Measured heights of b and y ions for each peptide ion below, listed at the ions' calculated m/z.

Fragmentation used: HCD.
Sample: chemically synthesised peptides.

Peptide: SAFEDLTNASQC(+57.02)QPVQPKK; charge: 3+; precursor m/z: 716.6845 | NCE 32
147.113; 23% (y1)
159.076; 32% (b2)
275.208; 11% (y2)
306.145; 17% (b3)
372.261; 100% (y3)
500.319; 11% (y4)
550.214; 5% (b5)
599.388; 5% (y5)
600.314; 7% (y10 2+)
635.832; 6% (y11 2+)
692.854; 14% (y12 2+)
696.440; 88% (y6)
743.378; 32% (y13 2+)
799.920; 18% (y14 2+)
824.499; 7% (y7)
857.433; 31% (y15 2+)
921.954; 17% (y16 2+)
984.530; 31% (y8)
995.489; 10% (y17 2+)
1112.588; 15% (y9)
1199.620; 38% (y10)
1270.657; 14% (y11)
1384.700; 12% (y12)

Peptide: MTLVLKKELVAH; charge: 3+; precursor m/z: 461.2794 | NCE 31
156.077; 100% (y1)
227.114; 21% (y2)
233.095; 17% (b2)
326.182; 6% (y3)
346.180; 3% (b3)
348.706; 3% (y6 2+)
412.753; 12% (y7 2+)
439.266; 6% (y4)
469.295; 25% (y8 2+)
518.829; 35% (y9 2+)
568.309; 9% (y5)
575.371; 40% (y10 2+)
625.895; 44% (y11 2+)
696.404; 18% (y6)
824.499; 13% (y7)
937.583; 12% (y8)
1036.651; 4% (y9)

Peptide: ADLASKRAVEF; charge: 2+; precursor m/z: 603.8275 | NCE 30
166.086; 9% (y1)
187.071; 12% (b2)
295.129; 5% (y2)
300.155; 41% (b3)
371.193; 9% (b4)
407.233; 3% (b8 2+)
418.735; 7% (y7 2+)
454.253; 25% (y8 2+)
456.767; 11% (b9 2+)
458.225; 2% (b5)
510.795; 100% (y9 2+)
521.288; 38% (b10 2+)
568.309; 20% (y10 2+)
621.336; 11% (y5)
742.421; 12% (b7)
749.430; 13% (y6)
813.458; 4% (b8)
836.462; 47% (y7)
907.500; 42% (y8)
912.526; 17% (b9)
1020.584; 7% (y9)
1041.569; 4% (b10)

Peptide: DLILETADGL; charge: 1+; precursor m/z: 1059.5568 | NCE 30
132.102; 2% (y1)
189.123; 4% (y2)
229.118; 55% (b2)
304.150; 7% (y3)
342.202; 100% (b3)
375.187; 5% (y4)
455.286; 26% (b4)
476.235; 7% (y5)
584.329; 10% (b5)
685.377; 7% (b6)
718.362; 4% (y7)

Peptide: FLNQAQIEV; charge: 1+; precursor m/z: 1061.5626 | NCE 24
375.203; 4% (b3)
488.271; 13% (y4)
503.261; 16% (b4)
559.309; 5% (y5)
574.298; 35% (b5)
687.367; 11% (y6)
702.357; 65% (b6)
801.410; 10% (y7)
815.441; 100% (b7)
944.484; 51% (b8)

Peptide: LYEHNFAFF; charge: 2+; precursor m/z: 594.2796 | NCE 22
166.086; 86% (y1)
277.155; 4% (b2)
313.155; 78% (y2)
384.192; 3% (y3)
402.687; 2% (b6 2+)
438.206; 17% (b7 2+)
511.740; 21% (b8 2+)
543.256; 2% (b4)
657.299; 4% (b5)
804.367; 13% (b6)
875.405; 100% (b7)
911.405; 6% (y7)
1022.473; 69% (b8)
1074.468; 3% (y8)

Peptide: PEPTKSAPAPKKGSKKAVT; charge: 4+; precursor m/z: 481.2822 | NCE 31
227.103; 100% (b2)
277.153; 3% (b5 2+)
320.669; 3% (b6 2+)
324.155; 3% (b3)
348.557; 3% (y10 3+)
356.187; 9% (b7 2+)
404.587; 26% (y12 3+)
409.758; 7% (y8 2+)
418.266; 19% (y4)
425.203; 4% (b4)
428.266; 3% (y13 3+)
457.277; 9% (y14 3+)
473.806; 17% (y9 2+)
499.975; 7% (y15 3+)
522.332; 78% (y10 2+)
533.658; 8% (y16 3+)
546.361; 13% (y5)
557.851; 15% (y11 2+)
566.009; 77% (y17 3+)
606.377; 57% (y12 2+)
633.393; 4% (y6)
641.896; 12% (y13 2+)
685.412; 24% (y14 2+)
690.414; 7% (y7)
749.459; 27% (y15 2+)
799.983; 26% (y16 2+)
818.509; 27% (y8)
946.604; 10% (y9)
1043.657; 8% (y10)

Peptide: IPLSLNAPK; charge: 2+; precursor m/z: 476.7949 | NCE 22
211.144; 8% (b2)
244.166; 2% (y2)
324.228; 2% (b3)
371.727; 2% (y7 2+)
411.260; 2% (b4)
420.253; 100% (y8 2+)
542.330; 2% (y5)
629.362; 8% (y6)
709.424; 1% (b7)
742.446; 14% (y7)
839.499; 13% (y8)